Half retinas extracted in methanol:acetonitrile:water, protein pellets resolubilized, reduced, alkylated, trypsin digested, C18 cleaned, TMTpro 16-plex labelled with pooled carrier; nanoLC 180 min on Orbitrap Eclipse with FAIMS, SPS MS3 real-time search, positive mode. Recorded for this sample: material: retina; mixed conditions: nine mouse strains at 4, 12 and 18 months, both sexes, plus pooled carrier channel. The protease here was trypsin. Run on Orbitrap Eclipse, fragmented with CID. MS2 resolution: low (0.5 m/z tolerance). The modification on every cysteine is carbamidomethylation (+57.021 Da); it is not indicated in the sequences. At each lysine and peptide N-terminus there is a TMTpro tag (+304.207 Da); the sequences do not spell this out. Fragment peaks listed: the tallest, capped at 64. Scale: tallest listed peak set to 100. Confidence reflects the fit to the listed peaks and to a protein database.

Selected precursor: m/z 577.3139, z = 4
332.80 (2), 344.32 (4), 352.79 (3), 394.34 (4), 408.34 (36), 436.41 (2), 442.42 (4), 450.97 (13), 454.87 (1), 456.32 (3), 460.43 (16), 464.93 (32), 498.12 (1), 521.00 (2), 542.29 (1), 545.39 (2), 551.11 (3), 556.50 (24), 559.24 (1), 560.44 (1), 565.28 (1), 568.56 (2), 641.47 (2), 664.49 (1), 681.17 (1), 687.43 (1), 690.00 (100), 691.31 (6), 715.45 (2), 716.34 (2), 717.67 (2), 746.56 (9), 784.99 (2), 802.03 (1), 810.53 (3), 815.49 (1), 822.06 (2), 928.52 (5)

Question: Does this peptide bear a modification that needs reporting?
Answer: No, none.

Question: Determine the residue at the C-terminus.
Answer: Arginine, R.

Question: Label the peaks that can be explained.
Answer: 332.80 y3 2+; 344.32 b3 2+; 408.34 a1 or b4 2+; 460.43 y9 3+; 464.93 b5 2+; 690.00 y9 2+; 746.56 y10 2+; 810.53 y11 2+; 822.06 b11 2+; 928.52 b5

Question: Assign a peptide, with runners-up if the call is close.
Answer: MHNQIPQITCDGKR
Posterior probability: 0.99

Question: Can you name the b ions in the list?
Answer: b3, b5 and b11.

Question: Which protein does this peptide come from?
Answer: ATP-dependent RNA helicase DDX1 (Ddx1, Q91VR5), residues 387 to 400.

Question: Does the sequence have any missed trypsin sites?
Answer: 1, namely after K13.

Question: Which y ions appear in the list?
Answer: y3, y9, y10 and y11.